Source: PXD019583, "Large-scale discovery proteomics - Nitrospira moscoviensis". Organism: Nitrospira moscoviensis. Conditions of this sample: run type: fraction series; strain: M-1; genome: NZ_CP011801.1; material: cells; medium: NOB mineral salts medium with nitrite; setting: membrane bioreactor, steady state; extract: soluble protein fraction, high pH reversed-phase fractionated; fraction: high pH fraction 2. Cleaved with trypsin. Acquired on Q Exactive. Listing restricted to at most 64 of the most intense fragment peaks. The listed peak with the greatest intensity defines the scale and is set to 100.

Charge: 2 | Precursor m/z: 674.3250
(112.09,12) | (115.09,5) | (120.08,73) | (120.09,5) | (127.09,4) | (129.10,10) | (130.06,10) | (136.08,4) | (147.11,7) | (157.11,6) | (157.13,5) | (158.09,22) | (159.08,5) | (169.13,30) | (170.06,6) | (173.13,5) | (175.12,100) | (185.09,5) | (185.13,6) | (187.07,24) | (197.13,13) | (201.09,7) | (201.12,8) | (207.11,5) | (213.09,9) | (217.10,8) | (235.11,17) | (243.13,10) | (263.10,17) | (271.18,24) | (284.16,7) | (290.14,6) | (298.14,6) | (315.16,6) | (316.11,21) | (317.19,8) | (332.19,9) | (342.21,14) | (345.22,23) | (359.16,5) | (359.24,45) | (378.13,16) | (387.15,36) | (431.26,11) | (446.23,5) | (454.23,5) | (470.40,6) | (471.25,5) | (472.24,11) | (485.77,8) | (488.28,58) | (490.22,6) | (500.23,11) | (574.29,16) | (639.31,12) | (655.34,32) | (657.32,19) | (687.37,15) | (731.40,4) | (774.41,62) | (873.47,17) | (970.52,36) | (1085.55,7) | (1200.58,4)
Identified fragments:
175.12 → y1
317.19 → y3
446.23 → y4
574.29 → y5
687.37 → y6
774.41 → y7
873.47 → y8
970.52 → y9
485.77 → y9++
1085.55 → y10
1200.58 → y11
263.10 → b2
378.13 → b3
157.11 → y1-H2O
158.09 → y1-NH3
235.11 → a2
169.13 → int PV-CO
173.13 → int SL-CO
185.09 → int DP-CO
197.13 → int PV
201.09 → int EA
201.12 → int SL
213.09 → int DP
284.16 → int PVS
112.09 → immonium R-NH3
120.08 → immonium F
Likeliest peptide: FDDPVSLQEAAR
Chance of being right: 99%
Calculated monoisotopic mass: 1346.6466 Da
Precursor mass error: -8.3 ppm
Share of listed intensity explained: 52%
Species: Nitrospira moscoviensis
Residues the ladder does not order: none